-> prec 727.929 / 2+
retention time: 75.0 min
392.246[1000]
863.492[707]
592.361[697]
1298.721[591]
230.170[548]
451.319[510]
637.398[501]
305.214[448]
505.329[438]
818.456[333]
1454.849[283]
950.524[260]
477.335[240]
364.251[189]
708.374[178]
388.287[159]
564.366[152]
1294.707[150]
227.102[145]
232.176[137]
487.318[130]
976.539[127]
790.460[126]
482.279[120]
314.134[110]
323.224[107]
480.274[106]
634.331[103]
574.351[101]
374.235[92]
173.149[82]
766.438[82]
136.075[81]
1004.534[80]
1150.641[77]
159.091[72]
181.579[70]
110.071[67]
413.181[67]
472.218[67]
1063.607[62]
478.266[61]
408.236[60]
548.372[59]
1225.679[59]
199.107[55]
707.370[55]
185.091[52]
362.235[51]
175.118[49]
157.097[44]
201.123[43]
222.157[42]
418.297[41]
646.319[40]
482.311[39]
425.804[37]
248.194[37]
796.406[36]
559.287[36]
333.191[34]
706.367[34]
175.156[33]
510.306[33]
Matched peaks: SP-CO internal (157.097); immonium W (159.091); SP internal (185.091); PE-CO internal (199.107); IS internal (201.123); PE internal (227.102); whole tag (305.214); SPE internal (314.134); a1 (364.251); b1 (392.246); PEW internal (413.181); y1 (451.319); a2 (477.335); b2-H2O (487.318); b2 (505.329); a3 (564.366); b3-H2O (574.351); b3 (592.361); y2 (637.398); y3 (766.438); a5 (790.460); b5 (818.456); y4 (863.492); y5 (950.524); a6 (976.539); b6 (1004.534); y6 (1063.607); precursor (1454.849)
Proposed peptide: [TMTpro]-SISPEWK[TMTpro]
Estimated confidence: 0.99
Competing matches: none close
Modified residues: a TMTpro tag on the N-terminus and a TMTpro tag on K7
Matched intensity: 66%
Cleavages seen: 6 of 6
Species: Mus musculus
Residues whose order the peaks leave open: none

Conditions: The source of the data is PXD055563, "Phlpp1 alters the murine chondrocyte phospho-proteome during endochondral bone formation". Species of origin: Mus musculus. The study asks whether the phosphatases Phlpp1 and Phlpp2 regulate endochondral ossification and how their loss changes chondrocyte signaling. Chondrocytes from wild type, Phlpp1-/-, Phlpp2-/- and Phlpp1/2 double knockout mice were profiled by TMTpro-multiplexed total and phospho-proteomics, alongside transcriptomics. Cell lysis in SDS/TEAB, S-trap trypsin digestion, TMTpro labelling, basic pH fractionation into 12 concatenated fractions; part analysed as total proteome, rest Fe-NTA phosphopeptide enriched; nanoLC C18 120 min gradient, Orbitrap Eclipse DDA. The digesting enzyme was trypsin.